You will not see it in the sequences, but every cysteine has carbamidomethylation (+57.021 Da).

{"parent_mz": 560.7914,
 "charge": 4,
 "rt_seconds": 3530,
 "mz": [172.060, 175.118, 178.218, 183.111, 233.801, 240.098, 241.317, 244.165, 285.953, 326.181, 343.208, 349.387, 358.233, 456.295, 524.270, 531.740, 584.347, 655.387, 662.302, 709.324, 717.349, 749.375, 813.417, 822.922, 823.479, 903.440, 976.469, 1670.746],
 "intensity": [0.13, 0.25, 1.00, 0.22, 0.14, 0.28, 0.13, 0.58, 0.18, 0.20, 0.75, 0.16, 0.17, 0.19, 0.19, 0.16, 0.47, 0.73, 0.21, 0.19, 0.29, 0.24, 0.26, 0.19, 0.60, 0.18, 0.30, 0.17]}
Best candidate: APK[+114.0429]SVTDYAQQNPAAQIPAR
How sure: fairly confident
Close rivals: -
Modified residues: a diglycine remnant of ubiquitin on K3 | Calculated monoisotopic mass: 2239.1345 Da | Precursor error: +0.9 ppm | Source protein: Isoform 6 of Unconventional myosin-VI (MYO6, Q9UM54-6) | Protein positions: 1139-1158 | Protein's organism: Homo sapiens | Neutral mass: 2239.136 Da | Order not fixed by the main ion series: A1-D7, A9-N12, P13-A14, P18-A19
Annotated peaks:
mz,ion
343.208,y3
655.387,y6
823.479,y8
584.347,y5
976.469,b8
813.417,b7
175.118,y1
326.181,y3-NH3
456.295,y4

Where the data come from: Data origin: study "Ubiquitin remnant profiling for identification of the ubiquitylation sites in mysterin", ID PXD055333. The analysed material came from Homo sapiens. Proteins were proteolysed with trypsin. Spectra from Orbitrap Fusion Lumos, fragmentation method HCD.